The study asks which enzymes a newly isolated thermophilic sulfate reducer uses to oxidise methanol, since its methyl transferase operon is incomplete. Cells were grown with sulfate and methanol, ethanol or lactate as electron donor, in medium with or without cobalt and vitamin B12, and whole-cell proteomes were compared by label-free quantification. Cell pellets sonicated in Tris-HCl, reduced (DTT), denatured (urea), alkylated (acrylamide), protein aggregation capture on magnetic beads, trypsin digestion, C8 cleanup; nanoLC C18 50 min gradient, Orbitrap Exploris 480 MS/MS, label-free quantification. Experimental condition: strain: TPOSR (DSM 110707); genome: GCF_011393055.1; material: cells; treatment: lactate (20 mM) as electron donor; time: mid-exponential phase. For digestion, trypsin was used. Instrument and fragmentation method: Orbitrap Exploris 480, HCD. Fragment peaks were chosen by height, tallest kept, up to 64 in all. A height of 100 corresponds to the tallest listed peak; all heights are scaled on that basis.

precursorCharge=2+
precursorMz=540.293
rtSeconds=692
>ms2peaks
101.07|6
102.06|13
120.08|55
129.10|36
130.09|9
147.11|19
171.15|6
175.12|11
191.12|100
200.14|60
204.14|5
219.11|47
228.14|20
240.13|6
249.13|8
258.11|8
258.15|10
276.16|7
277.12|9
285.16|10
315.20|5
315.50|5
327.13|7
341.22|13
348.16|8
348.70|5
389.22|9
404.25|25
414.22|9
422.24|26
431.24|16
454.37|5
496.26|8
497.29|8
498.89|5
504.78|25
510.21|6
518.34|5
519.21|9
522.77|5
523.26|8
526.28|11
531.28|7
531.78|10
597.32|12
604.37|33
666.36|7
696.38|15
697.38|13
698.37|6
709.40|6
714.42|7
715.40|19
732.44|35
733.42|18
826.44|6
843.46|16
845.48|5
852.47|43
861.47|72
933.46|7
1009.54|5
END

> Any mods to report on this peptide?
No.

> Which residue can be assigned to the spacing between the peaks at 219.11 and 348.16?
Gap: 129.05 | Match: glutamate (E) | Residue mass: 129.04

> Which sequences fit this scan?
* AFEQSIKEK: 99%

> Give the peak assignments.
{"191.12": "a2", "861.47": "y7", "120.08": "immonium F", "219.11": "b2", "129.10": "y1-H2O", "732.44": "y6", "604.37": "y5", "422.24": "y7-H2O++", "404.25": "y3", "504.78": "y8++", "715.40": "y6-NH3", "147.11": "y1", "843.46": "y7-H2O", "431.24": "y7++", "102.06": "immonium E", "531.78": "precursor-NH3++", "258.15": "y2-H2O", "130.09": "y1-NH3", "277.12": "FE internal", "249.13": "FE-CO internal", "258.11": "EQ internal", "348.16": "b3", "496.26": "y8-NH3++", "531.28": "precursor-H2O++", "714.42": "y6-H2O", "933.46": "b8", "276.16": "y2", "101.07": "immonium Q"}
Probably mixed in: NIGVVAHGGAGK/2 at m/z 540.30, with y2 204.14, b2 228.14, b3 285.16, y5 389.22, y6 526.28, y7 597.32, y8 696.38, y10 852.47